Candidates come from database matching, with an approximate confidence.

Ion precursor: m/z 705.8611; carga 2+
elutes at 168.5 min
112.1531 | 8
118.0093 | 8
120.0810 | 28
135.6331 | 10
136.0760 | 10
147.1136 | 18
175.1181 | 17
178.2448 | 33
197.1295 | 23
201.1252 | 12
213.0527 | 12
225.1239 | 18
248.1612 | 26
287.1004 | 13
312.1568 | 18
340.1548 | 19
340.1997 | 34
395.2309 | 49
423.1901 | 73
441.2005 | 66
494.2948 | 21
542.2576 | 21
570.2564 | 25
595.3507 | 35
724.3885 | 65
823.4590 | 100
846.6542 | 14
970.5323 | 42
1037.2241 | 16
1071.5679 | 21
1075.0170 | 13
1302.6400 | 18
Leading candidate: (-17.03)-QLDTFVETVFTK
Conf.: 99%
Molecular formula: C66H99N13O21; Precursor error: -0.1 ppm; Bond coverage: 10 of 11; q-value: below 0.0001; From protein: Serine palmitoyltransferase 1 (sptl-1, P91079); Protein's organism: Caenorhabditis elegans
Annotated peaks: 823.4590 y7, 423.1901 b4-H2O, 441.2005 b4, 724.3885 y6, 395.2309 y3, 970.5323 y8, 595.3507 y5, 120.0810 F immonium, 248.1612 y2, 570.2564 b5-H2O, 197.1295 a2, 494.2948 y4, 1071.5679 y9, 340.1548 b3, 147.1136 y1, 225.1239 b2, 312.1568 a3, 201.1252 int. TV

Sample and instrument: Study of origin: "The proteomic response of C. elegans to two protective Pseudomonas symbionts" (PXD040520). Sample source (organism): Caenorhabditis elegans. Conditions of this sample: material: whole body; genotype: wild type; treatment: Escherichia coli OP50 (control); time: 12 h post L4 (young adult); medium: peptone-free medium plates. The sample was digested using trypsin. Acquired on Orbitrap Fusion Lumos with HCD.